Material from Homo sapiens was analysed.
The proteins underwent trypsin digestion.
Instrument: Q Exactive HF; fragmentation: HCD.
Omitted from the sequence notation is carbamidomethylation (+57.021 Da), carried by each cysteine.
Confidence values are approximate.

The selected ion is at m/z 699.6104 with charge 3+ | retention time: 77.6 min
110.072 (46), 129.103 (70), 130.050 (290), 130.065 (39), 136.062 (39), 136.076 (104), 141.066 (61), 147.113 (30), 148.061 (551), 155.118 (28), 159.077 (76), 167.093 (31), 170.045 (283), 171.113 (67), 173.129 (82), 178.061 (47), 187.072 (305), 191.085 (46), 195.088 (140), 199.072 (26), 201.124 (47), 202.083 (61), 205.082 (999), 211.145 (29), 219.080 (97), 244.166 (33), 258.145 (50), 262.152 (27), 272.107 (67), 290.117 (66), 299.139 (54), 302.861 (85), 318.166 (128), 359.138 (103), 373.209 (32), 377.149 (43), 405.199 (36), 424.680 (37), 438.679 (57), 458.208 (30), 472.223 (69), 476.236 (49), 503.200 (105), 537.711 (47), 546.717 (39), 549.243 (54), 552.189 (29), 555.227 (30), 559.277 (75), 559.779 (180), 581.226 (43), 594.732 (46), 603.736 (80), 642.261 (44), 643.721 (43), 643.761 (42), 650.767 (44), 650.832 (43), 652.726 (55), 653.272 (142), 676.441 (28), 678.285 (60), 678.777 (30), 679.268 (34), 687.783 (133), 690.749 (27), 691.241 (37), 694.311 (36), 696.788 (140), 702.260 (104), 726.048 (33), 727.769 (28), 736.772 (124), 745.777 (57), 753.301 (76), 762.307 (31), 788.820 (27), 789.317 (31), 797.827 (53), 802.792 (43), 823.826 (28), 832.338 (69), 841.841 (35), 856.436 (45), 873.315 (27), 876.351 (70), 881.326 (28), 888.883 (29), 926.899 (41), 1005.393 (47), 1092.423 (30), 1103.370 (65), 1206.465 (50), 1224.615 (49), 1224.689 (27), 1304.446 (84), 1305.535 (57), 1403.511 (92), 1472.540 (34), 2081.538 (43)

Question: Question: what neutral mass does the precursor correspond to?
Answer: Subtract 1.00728 from the m/z and multiply the result by 3: 2095.809 Da.

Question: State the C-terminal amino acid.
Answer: E (glutamate).

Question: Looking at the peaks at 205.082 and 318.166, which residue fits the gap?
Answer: Gap: 113.084 | Match: leucine or isoleucine (L/I) | Residue mass: 113.084

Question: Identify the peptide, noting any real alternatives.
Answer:
1. GHPQEES(ph)EESNVSMASLGE (99%)

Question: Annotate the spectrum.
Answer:
148.06 → y1 +E
205.08 → y2 +G
318.17 → y3 +L
405.20 → y4 +S
476.24 → y5 +A
694.31 → y7 +SM
195.09 → b2 +GH
549.24 → b5 +PQE
678.29 → b6 +E
1103.37 → b9 +S(ph)EE
552.19 → b9++
1304.45 → b11 +SN
652.73 → b11++
1403.51 → b12 +V
702.26 → b12++
745.78 → b13++ +S
130.05 → y1-H2O
187.07 → y2-H2O
876.35 → b8-H3PO4
438.68 → b8-H3PO4++
1005.39 → b9-H3PO4
503.20 → b9-H3PO4++
1092.42 → b10-H3PO4
546.72 → b10-H3PO4++
1206.47 → b11-H3PO4
603.74 → b11-H3PO4++
643.72 → b11-H2O++
1305.54 → b12-H3PO4
653.27 → b12-H3PO4++
1472.54 → b13-H2O
696.79 → b13-H3PO4++
736.77 → b13-H2O++
762.31 → b14-H3PO4++
802.79 → b14-NH3++
797.83 → b15-H3PO4++
881.33 → b16-H2O++
167.09 → a2
141.07 → AS-H2O internal
159.08 → AS internal
171.11 → LG internal
173.13 → SL-CO internal
191.09 → SM-CO internal
201.12 → SL internal
202.08 → SN internal
219.08 → SM internal
258.15 → SLG internal
272.11 → SMA-H2O internal
290.12 → SMA internal
377.15 → SMAS internal
110.07 → imm(H)

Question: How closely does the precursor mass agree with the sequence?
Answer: Expected m/z 699.6087; deviation +2.5 ppm.

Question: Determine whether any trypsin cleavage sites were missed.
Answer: Count: 0.

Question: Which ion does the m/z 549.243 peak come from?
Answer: The signal at m/z 549.243 is annotated b5: the first 5 residues (GHPQE), charge 1+.

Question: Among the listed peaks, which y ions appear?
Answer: y1, y2, y3, y4, y5 and y7.